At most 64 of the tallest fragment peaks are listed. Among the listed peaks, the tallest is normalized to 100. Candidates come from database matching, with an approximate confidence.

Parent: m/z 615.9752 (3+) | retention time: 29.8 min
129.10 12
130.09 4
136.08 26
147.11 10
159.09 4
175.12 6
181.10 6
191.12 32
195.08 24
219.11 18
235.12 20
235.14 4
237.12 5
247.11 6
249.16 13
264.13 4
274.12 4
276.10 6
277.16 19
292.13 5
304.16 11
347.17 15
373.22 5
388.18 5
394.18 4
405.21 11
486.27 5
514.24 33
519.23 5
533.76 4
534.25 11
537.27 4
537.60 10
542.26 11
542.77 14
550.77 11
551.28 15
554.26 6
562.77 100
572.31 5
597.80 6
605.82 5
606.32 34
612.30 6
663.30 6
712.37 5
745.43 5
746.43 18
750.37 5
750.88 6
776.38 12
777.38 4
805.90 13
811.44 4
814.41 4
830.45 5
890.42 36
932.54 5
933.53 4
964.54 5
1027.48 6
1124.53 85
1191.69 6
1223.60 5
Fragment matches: 136.08 [immonium Y] | 175.12 [y1] | 191.12 [a2] | 219.11 [b2] | 235.12 [internal PH] | 249.16 [internal YL-28] | 264.13 [internal QY-28] | 277.16 [internal YL] | 292.13 [internal QY] | 304.16 [y2] | 347.17 [b3] | 405.21 [internal QYL] | 514.24 [y8(2+)] | 534.25 [y4] | 554.26 [y9-17(2+)] | 562.77 [y9(2+)] | 612.30 [y10(2+)] | 663.30 [y5] | 750.37 [y12(2+)] | 750.88 [y12(2+) iso1] | 776.38 [y6] | 805.90 [y13-17(2+)] | 814.41 [y13(2+)] | 890.42 [y7] | 1027.48 [y8] | 1124.53 [y9] | 1223.60 [y10]
Candidate: FAQYLVPHNLETEER, very strong
Modifications: none
Elemental formula: C83H124N22O26
Calculated monoisotopic mass: 1844.9057 Da
Backbone bonds with an ion: 11 of 14
From protein: Sister chromatid cohesion protein PDS5 homolog A (PDS5A, Q29RF7)
Protein positions: 469-483

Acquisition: Source species: Homo sapiens. Sample details: run type: fraction series; strain: Hep3B; material: cells; health: hepatocellular carcinoma; method: Q Exactive, data-dependent LC-MS/MS; fraction: fraction 9. Frag. method: HCD.